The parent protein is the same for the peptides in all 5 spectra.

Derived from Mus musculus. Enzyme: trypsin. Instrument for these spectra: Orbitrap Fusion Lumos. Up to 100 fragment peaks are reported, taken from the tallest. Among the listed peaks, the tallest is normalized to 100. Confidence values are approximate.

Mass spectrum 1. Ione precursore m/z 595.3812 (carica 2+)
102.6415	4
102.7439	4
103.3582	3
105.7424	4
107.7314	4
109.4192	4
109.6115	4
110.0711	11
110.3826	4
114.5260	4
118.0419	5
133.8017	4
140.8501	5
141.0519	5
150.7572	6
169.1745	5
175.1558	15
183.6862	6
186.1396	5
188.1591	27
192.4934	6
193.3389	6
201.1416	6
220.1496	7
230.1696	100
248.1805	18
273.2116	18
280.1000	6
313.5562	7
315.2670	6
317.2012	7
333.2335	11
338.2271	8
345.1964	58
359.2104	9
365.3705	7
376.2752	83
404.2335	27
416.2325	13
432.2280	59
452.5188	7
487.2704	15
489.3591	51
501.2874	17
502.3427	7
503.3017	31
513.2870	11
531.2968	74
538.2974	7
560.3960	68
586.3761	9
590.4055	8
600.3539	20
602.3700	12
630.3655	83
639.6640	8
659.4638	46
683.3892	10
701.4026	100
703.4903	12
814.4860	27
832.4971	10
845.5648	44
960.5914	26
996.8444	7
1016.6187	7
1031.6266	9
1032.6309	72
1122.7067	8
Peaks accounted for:
| m/z | ion |
|---|---|
| 376.2752 | y1 |
| 489.3591 | y2 |
| 560.3960 | y3 |
| 659.4638 | y4 |
| 845.5648 | y6 |
| 345.1964 | b1 |
| 432.2280 | b2 |
| 531.2968 | b3 |
| 630.3655 | b4 |
| 701.4026 | b5 |
| 814.4860 | b6 |
| 513.2870 | b3-H2O |
| 683.3892 | b5-H2O |
| 317.2012 | a1 |
| 404.2335 | a2 |
| 503.3017 | a3 |
| 602.3700 | a4 |
| 586.3761 | parent-H2O^2+ |
| 230.1696 | intact tag |
Suggested sequence: (tmt)-DSVVALK(tmt)
Confidence: 95%

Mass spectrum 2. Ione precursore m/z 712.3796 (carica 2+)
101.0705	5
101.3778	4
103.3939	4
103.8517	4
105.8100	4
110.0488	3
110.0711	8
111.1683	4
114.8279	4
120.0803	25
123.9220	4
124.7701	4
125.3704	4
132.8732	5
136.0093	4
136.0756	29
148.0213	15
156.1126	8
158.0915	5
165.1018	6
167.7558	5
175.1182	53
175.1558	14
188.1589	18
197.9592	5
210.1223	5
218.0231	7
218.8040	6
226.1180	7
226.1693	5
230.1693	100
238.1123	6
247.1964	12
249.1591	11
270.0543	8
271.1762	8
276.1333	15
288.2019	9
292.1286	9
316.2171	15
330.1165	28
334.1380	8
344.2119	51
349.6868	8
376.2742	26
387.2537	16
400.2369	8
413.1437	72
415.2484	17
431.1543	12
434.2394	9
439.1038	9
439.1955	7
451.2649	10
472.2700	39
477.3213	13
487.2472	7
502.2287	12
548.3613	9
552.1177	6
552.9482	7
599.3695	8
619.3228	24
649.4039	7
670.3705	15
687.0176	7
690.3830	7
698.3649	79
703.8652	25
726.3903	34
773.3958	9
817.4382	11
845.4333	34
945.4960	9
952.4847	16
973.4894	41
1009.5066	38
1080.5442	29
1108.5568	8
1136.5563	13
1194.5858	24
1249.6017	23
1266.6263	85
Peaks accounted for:
| m/z | ion |
|---|---|
| 175.1182 | y1 |
| 288.2019 | y2 |
| 451.2649 | y3 |
| 726.3903 | y5 |
| 952.4847 | y7 |
| 1009.5066 | y8 |
| 1080.5442 | y9 |
| 344.2119 | b1 |
| 415.2484 | b2 |
| 472.2700 | b3 |
| 698.3649 | b5 |
| 845.4333 | b6 |
| 973.4894 | b7 |
| 1136.5563 | b8 |
| 158.0915 | y1-NH3 |
| 271.1762 | y2-NH3 |
| 434.2394 | y3-NH3 |
| 316.2171 | a1 |
| 387.2537 | a2 |
| 670.3705 | a5 |
| 817.4382 | a6 |
| 945.4960 | a7 |
| 1108.5568 | a8 |
| 703.8652 | parent-NH3^2+ |
| 226.1180 | AGP internal |
| 276.1333 | FQ internal |
| 292.1286 | QY internal |
| 439.1955 | FQY internal |
| 502.2287 | PEFQ internal |
| 101.0705 | imm Q |
| 120.0803 | imm F |
| 136.0756 | imm Y |
| 230.1693 | intact tag |
Suggested sequence: (tmt)-NAGPEFQYIR
Confidence: 99%

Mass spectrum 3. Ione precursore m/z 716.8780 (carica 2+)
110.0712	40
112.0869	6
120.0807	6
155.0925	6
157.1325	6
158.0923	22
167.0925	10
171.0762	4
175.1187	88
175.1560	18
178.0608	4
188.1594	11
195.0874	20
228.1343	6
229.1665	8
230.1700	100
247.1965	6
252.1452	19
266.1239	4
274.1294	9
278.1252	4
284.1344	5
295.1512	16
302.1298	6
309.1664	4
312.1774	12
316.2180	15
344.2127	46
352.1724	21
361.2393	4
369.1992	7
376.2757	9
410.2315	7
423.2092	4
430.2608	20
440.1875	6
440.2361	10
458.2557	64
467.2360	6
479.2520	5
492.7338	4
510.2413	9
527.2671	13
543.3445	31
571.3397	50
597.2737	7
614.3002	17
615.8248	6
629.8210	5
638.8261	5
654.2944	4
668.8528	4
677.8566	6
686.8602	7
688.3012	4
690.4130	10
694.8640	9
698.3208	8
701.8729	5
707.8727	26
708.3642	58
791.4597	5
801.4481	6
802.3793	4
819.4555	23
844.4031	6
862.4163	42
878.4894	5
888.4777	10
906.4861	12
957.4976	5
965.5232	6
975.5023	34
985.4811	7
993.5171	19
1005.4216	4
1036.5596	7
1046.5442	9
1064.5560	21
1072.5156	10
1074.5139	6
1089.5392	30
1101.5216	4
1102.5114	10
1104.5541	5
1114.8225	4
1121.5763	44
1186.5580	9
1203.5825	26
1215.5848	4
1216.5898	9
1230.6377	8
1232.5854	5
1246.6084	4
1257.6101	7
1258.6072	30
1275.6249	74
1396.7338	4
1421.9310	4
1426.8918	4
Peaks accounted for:
| m/z | ion |
|---|---|
| 175.1187 | y1 |
| 312.1774 | y2 |
| 369.1992 | y3 |
| 440.2361 | y4 |
| 527.2671 | y5 |
| 614.3002 | y6 |
| 862.4163 | y8 |
| 975.5023 | y9 |
| 1089.5392 | y10 |
| 344.2127 | b1 |
| 458.2557 | b2 |
| 571.3397 | b3 |
| 819.4555 | b5 |
| 906.4861 | b6 |
| 993.5171 | b7 |
| 1064.5560 | b8 |
| 1121.5763 | b9 |
| 629.8210 | b10^2+ |
| 158.0923 | y1-NH3 |
| 295.1512 | y2-NH3 |
| 352.1724 | y3-NH3 |
| 423.2092 | y4-NH3 |
| 510.2413 | y5-NH3 |
| 597.2737 | y6-NH3 |
| 698.3208 | y7-NH3 |
| 844.4031 | y8-H2O |
| 957.4976 | y9-H2O |
| 479.2520 | y9-H2O^2+ |
| 1072.5156 | y10-NH3 |
| 801.4481 | b5-H2O |
| 888.4777 | b6-H2O |
| 1046.5442 | b8-H2O |
| 1104.5541 | b9-NH3 |
| 316.2180 | a1 |
| 430.2608 | a2 |
| 543.3445 | a3 |
| 791.4597 | a5 |
| 878.4894 | a6 |
| 965.5232 | a7 |
| 1036.5596 | a8 |
| 707.8727 | parent-H2O^2+ |
| 708.3642 | parent-NH3^2+ |
| 167.0925 | GH-CO internal |
| 195.0874 | GH internal |
| 228.1343 | NL internal |
| 266.1239 | AGH internal |
| 110.0712 | imm H |
| 112.0869 | imm R-NH3 |
| 120.0807 | imm F |
| 230.1700 | intact tag |
Suggested sequence: (tmt)-NNLFTSSAGHR
Confidence: 99%

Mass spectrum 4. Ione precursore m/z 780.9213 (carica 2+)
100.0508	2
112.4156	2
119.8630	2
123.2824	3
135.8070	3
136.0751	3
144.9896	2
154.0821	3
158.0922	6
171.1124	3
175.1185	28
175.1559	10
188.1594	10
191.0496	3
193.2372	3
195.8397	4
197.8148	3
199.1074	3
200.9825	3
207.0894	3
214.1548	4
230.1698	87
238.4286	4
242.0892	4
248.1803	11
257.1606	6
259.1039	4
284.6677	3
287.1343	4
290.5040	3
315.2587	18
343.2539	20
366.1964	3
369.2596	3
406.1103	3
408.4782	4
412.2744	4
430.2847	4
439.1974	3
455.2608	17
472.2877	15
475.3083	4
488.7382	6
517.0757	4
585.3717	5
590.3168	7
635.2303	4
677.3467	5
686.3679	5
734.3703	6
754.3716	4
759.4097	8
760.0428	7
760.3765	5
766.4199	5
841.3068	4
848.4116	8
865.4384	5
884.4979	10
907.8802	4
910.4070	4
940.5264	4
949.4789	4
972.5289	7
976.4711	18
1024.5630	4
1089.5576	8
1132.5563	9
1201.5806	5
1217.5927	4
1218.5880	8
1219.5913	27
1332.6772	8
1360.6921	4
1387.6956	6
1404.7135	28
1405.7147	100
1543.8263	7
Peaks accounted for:
| m/z | ion |
|---|---|
| 175.1185 | y1 |
| 472.2877 | y4 |
| 585.3717 | y5 |
| 884.4979 | y8 |
| 1218.5880 | y11 |
| 343.2539 | b1 |
| 430.2847 | b2 |
| 590.3168 | b3 |
| 677.3467 | b4 |
| 734.3703 | b5 |
| 848.4116 | b6 |
| 976.4711 | b7 |
| 1089.5576 | b8 |
| 158.0922 | y1-NH3 |
| 257.1606 | y2-NH3 |
| 455.2608 | y4-NH3 |
| 412.2744 | b2-H2O |
| 315.2587 | a1 |
| 259.1039 | SGN internal |
| 230.1698 | intact tag |
Suggested sequence: (tmt)-ISC(cam)SGNQLPTVR
Confidence: 99%

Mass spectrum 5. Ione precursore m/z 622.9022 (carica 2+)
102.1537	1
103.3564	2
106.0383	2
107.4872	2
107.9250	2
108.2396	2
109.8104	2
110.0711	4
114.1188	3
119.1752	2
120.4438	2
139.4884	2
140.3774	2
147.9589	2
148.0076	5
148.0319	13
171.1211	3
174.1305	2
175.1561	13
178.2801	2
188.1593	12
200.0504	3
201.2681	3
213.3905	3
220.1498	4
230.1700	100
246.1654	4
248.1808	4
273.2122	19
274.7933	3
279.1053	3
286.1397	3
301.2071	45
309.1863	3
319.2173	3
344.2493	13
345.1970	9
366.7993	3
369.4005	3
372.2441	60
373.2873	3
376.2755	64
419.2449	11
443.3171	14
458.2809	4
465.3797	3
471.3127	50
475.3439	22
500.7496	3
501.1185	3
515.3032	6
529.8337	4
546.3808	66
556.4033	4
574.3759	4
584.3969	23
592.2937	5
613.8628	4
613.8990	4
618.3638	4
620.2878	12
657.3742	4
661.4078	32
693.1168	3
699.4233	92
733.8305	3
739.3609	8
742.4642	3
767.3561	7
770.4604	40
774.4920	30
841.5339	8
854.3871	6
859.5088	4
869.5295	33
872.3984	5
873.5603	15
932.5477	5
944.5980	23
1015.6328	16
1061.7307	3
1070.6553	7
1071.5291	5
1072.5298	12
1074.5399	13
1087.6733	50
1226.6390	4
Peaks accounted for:
| m/z | ion |
|---|---|
| 376.2755 | y1 |
| 475.3439 | y2 |
| 546.3808 | y3 |
| 661.4078 | y4 |
| 774.4920 | y5 |
| 873.5603 | y6 |
| 944.5980 | y7 |
| 301.2071 | b1 |
| 372.2441 | b2 |
| 471.3127 | b3 |
| 584.3969 | b4 |
| 699.4233 | b5 |
| 770.4604 | b6 |
| 869.5295 | b7 |
| 273.2122 | a1 |
| 344.2493 | a2 |
| 443.3171 | a3 |
| 556.4033 | a4 |
| 742.4642 | a6 |
| 841.5339 | a7 |
| 613.8990 | parent-H2O^2+ |
| 286.1397 | DAV internal |
| 230.1700 | intact tag |
Suggested sequence: (tmt)-AAVLDAVK(tmt)
Confidence: 99%

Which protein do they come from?
Collagen alpha-3(VI) chain (Col6a3, E9PWQ3).